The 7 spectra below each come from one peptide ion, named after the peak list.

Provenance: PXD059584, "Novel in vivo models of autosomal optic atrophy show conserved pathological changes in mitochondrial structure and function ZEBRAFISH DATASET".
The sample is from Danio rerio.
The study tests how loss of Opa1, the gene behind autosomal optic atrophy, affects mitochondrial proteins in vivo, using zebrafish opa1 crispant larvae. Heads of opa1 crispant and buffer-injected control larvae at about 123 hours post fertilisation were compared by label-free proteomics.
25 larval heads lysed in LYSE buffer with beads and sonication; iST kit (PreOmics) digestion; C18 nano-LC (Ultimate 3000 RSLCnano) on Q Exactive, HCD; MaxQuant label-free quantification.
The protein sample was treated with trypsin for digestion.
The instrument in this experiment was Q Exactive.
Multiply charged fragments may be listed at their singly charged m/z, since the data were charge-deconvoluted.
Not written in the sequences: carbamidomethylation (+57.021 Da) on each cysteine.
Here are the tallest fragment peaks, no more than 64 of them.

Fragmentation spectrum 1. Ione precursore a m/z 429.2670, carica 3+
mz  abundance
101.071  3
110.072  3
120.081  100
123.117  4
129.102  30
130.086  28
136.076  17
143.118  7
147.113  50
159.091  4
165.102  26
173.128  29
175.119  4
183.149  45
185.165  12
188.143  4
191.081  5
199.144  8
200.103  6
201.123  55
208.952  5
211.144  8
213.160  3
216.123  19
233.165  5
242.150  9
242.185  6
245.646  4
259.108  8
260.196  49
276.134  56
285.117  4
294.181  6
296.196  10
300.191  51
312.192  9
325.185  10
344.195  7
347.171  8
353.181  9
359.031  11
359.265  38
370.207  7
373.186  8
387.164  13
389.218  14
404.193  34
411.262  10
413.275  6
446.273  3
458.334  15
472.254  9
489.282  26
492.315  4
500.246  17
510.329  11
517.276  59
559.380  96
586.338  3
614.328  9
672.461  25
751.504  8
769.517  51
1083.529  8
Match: FQAGIPITVVIK (99%)
Mods: none; Cleavages seen: 10 of 11; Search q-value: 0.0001; Protein match: Si:dkey-251i10.2 (si:dkey-251i10.2, A2CEY7); Organism: Danio rerio
Peak assignments:
101.071 → imm(Q)
120.081 → imm(F)
129.102 → y1-H2O
130.086 → y1-NH3
147.113 → y1
173.128 → internal TV-CO
183.149 → internal IP-CO
185.165 → internal VI-CO
199.144 → internal VV
200.103 → internal QA
201.123 → internal TV
211.144 → internal IP
213.160 → internal VI
242.150 → internal AGI
242.185 → y2-H2O
259.108 → b2-NH3
260.196 → y2
276.134 → b2
294.181 → internal PIT-H2O
300.191 → internal TVV
312.192 → internal PIT
347.171 → b3
359.265 → y3
370.207 → internal QAGI
387.164 → b4-NH3
404.193 → b4
411.262 → internal PITV
413.275 → internal ITVV
458.334 → y4
489.282 → a5
500.246 → b5-NH3
510.329 → internal PITVV
517.276 → b5
559.380 → y5
614.328 → b6
672.461 → y6
751.504 → y7-H2O
769.517 → y7

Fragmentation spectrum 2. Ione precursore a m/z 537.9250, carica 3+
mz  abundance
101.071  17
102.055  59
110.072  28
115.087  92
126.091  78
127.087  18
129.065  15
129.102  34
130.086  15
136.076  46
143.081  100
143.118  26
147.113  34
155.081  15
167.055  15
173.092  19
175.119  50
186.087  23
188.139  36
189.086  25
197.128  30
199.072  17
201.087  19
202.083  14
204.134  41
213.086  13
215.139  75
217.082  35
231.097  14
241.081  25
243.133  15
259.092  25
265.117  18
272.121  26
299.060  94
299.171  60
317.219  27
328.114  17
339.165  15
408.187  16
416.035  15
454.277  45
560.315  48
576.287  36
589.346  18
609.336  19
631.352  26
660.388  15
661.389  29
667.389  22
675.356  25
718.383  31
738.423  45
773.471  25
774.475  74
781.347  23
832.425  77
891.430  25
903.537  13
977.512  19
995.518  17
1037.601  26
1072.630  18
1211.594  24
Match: AAEESEEQANVHLGK (99%)
Mods: none; Cleavages seen: 10 of 14; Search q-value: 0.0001; Protein match: Myosin heavy chain 7-like isoform X1 (myh7l, A0AC58H620); Organism: Danio rerio
Peak assignments:
101.071 → imm(Q)
102.055 → imm(E)
110.072 → imm(H)
115.087 → a2
129.102 → y1-H2O
130.086 → y1-NH3
143.081 → b2
147.113 → y1
204.134 → y2
272.121 → b3
317.219 → y3
454.277 → y4
667.389 → y6
738.423 → y7
977.512 → y9-H2O
995.518 → y9
1211.594 → y11

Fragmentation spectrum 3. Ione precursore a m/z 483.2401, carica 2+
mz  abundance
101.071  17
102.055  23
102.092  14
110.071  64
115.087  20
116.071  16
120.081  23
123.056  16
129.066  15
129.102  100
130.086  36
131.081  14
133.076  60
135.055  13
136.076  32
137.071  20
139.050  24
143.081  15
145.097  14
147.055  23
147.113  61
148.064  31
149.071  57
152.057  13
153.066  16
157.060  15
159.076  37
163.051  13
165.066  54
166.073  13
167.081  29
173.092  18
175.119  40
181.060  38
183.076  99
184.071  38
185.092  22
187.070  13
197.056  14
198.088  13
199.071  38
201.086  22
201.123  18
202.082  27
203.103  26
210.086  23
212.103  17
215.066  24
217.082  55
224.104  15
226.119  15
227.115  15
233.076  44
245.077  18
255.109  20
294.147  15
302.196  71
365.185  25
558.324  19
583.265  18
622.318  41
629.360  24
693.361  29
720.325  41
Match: GGSAASAVAM(ox)K (99%)
Mods: oxidation on M10; Cleavages seen: 6 of 10; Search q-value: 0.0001; Protein match: Complement component C9 (c9, B8A565); Organism: Danio rerio
Peak assignments:
129.102 → y1-H2O
130.086 → y1-NH3
147.113 → y1
184.071 → b3-H2O
202.082 → b3
255.109 → b4-H2O
294.147 → y2
365.185 → y3
558.324 → y6-CH4SO
622.318 → y6
629.360 → y7-CH4SO
693.361 → y7

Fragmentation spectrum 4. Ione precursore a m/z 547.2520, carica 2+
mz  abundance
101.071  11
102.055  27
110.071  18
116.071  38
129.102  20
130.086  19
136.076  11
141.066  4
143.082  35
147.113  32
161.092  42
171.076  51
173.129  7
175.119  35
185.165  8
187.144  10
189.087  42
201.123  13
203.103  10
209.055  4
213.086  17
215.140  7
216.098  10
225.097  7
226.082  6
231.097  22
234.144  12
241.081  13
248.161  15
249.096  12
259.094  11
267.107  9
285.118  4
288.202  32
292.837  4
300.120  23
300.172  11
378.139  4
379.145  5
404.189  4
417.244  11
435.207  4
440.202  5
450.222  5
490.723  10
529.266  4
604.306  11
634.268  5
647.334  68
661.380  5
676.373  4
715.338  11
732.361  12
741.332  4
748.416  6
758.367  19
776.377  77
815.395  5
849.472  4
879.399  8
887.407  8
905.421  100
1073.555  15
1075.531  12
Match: STEETEELR (99%)
Mods: none; Cleavages seen: 6 of 8; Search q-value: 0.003; Protein match: Titin isoform X1 (ttn.2, A0AC58GHF7); Organism: Danio rerio
Peak assignments:
102.055 → imm(E)
161.092 → a2
171.076 → b2-H2O
175.119 → y1
189.087 → b2
203.103 → internal TE-CO
213.086 → internal TE-H2O
231.097 → internal TE
241.081 → internal EE-H2O
259.094 → internal EE
288.202 → y2
300.120 → b3-H2O
417.244 → y3
529.266 → y4-NH3
647.334 → y5
758.367 → y6-H2O
776.377 → y6
887.407 → y7-H2O
905.421 → y7

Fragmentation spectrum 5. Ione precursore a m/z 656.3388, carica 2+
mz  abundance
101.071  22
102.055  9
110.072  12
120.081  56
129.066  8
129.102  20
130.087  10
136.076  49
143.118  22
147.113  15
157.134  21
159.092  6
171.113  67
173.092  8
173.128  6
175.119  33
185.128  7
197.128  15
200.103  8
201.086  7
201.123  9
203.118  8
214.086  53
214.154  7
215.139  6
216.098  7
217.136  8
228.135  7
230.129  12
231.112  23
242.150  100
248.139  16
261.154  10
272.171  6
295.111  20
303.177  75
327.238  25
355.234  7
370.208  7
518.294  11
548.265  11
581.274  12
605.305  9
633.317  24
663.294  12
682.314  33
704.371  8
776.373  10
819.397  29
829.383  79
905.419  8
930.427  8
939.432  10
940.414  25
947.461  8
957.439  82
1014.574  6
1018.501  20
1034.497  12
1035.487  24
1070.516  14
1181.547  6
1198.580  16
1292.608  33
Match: IGAIQFTYDQR (99%)
Mods: none; Cleavages seen: 8 of 10; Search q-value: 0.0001; Protein match: Cochlin isoform X1 (coch, A0AC58HMA5); Organism: Danio rerio
Peak assignments:
101.071 → imm(Q)
120.081 → imm(F)
129.066 → internal GA
136.076 → imm(Y)
143.118 → a2
157.134 → internal AI-CO
171.113 → b2
175.119 → y1
185.128 → internal AI
214.154 → a3
242.150 → b3
303.177 → y2
327.238 → a4
355.234 → b4
370.208 → internal GAIQ
682.314 → y5
829.383 → y6
939.432 → y7-H2O
940.414 → y7-NH3
957.439 → y7
1070.516 → y8
1181.547 → y10-NH3
1198.580 → y10

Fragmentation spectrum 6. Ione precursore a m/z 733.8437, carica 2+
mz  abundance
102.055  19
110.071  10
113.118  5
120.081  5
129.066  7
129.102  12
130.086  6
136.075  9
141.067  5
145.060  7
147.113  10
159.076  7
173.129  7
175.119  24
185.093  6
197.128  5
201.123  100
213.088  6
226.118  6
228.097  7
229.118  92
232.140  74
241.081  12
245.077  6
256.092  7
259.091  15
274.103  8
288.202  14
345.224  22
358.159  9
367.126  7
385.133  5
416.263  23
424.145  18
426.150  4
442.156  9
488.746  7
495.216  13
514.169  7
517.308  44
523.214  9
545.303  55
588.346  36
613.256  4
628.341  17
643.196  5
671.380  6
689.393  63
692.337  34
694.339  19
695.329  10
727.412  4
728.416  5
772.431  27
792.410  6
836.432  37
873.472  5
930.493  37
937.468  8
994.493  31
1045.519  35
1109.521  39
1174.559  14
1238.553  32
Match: VEEDGTM(ox)TATAIGR (99%)
Mods: oxidation on M7; Cleavages seen: 12 of 13; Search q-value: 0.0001; Protein match: Plasma retinol-binding protein II (rbp4, Q9PT95); Organism: Danio rerio
Peak assignments:
102.055 → imm(E)
141.067 → internal GT-H2O
159.076 → internal GT
175.119 → y1
201.123 → a2
229.118 → b2
232.140 → y2
241.081 → internal EE-H2O
245.077 → internal ED
256.092 → internal DGT-H2O
259.091 → internal EE
274.103 → internal DGT
345.224 → y3
358.159 → b3
416.263 → y4
488.746 → y10-H2O²⁺
517.308 → y5
588.346 → y6
671.380 → y7-H2O
689.393 → y7
772.431 → y8-CH4SO
836.432 → y8
873.472 → y9-CH4SO
930.493 → y10-CH4SO
937.468 → y9
994.493 → y10
1045.519 → y11-CH4SO
1109.521 → y11
1238.553 → y12

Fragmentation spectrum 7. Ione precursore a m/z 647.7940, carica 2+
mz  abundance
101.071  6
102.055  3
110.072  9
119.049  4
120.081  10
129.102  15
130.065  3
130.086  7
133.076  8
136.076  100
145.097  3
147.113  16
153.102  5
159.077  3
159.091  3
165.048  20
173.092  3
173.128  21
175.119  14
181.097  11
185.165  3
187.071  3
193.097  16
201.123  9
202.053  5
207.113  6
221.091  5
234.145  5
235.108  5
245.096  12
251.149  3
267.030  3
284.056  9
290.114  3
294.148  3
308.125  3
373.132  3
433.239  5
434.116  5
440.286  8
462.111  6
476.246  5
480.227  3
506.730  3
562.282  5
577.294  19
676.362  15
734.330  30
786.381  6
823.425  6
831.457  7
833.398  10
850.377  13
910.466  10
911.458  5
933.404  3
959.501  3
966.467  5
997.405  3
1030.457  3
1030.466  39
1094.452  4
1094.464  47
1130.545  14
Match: SLPM(ox)GPSEWM(ox)K (99%)
Mods: oxidation on M4 and oxidation on M10; Cleavages seen: 6 of 10; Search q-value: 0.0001; Protein match: Retinol dehydrogenase 5 (11-cis/9-cis) (rdh5, F1RCW4); Organism: Danio rerio
Peak assignments:
102.055 → imm(E)
129.102 → y1-H2O
130.086 → y1-NH3
147.113 → y1
159.091 → imm(W)
173.128 → a2
201.123 → b2
294.148 → y2
480.227 → y3
786.381 → y7-CH4SO
850.377 → y7
997.405 → y8
1030.466 → y9-CH4SO
1094.464 → y9